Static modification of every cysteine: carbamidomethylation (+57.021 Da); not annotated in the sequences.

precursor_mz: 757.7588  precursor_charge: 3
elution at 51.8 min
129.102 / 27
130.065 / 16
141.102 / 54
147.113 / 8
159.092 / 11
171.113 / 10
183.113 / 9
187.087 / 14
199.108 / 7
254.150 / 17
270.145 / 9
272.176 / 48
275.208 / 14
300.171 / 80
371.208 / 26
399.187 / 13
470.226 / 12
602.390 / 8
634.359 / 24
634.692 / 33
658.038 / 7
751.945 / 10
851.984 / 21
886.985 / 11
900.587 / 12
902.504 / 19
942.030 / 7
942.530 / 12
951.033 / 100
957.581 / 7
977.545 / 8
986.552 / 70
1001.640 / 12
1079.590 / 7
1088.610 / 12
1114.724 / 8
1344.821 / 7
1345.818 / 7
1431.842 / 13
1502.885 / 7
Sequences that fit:
* IWAPTAEASTELTGLKDVIKK | 99%
Modifications: none
Formula: C103H171N25O32
Calculated monoisotopic mass: 2270.2522 Da
Precursor mass error: +1.0 ppm
Share of listed intensity explained: 82%
Bond coverage: 14 of 20
Protein's organism: Homo sapiens
Annotated peaks: 129.102 is y1-H2O | 147.113 is y1 | 159.092 is Imm-W | 171.113 is int(GL) | 199.108 is int(PT) | 270.145 is int(APT) | 272.176 is a2 | 275.208 is y2 | 300.171 is b2 | 371.208 is b3 | 399.187 is int(PTAE) | 470.226 is int(PTAEA) | 602.390 is y5 | 634.359 is y18^3 | 634.692 is y18^3+i | 658.038 is y19^3 | 751.945 is y14^2 | 851.984 is y16^2 | 900.587 is y8 | 902.504 is y17^2 | 942.030 is y18-H2O^2 | 942.530 is y18-H2O^2+i | 951.033 is y18^2 | 977.545 is y19-H2O^2 | 986.552 is y19^2 | 1001.640 is y9 | 1079.590 is y20^2 | 1114.724 is y10 | 1344.821 is y12 | 1345.818 is y12+i | 1431.842 is y13 | 1502.885 is y14

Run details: Taxonomy: Homo sapiens. Proteins were digested with trypsin. Fragmented using HCD.